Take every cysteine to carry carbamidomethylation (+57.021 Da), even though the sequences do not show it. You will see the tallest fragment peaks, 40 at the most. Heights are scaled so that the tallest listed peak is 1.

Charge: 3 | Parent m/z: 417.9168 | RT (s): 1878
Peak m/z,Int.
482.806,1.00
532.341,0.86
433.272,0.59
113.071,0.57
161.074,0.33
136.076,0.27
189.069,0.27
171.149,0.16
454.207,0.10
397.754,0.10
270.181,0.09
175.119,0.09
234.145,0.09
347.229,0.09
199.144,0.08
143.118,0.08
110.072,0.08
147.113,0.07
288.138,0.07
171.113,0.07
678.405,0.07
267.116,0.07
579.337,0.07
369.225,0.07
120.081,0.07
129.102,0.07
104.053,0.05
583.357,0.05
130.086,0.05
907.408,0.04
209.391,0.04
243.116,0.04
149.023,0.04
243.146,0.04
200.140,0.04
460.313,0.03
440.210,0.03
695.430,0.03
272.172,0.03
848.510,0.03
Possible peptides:
  GMVVAVVARPPR, 99%
Chemical formula: C55H98N18O13S
Calculated mass: 1250.7281 Da
Intensity explained: 69%
Cleavages seen: 8 of 11
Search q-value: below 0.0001
Protein's organism: Cupriavidus necator
Order not fixed by the main ion series: G1-M2, V7-R9
Fragment assignments: 175.12 y1, 272.17 y2, 369.23 y3, 695.43 y6, 397.75 y7++, 433.27 y8++, 482.81 y9++, 532.34 y10++, 189.07 b2, 288.14 b3, 579.34 y5-NH3, 678.41 y6-NH3, 848.51 y8-NH3, 161.07 a2, 143.12 int VA-CO, 171.11 int VA, 171.15 int VV-CO, 199.14 int VV, 270.18 int VVA, 104.05 immonium M

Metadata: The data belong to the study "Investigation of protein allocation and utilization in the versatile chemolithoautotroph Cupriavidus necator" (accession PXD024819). Derived from Cupriavidus necator H16. The sample: strain: H16 (DSM 428); genome: GCA_000009285.2; material: whole cells; setting: chemostat steady state; medium: minimal medium, ammonium limitation (fructose carbon source); dilution rate: 0.20 per hour. Peptides were generated by digestion with trypsin. Instrument and fragmentation method: Q Exactive HF, HCD.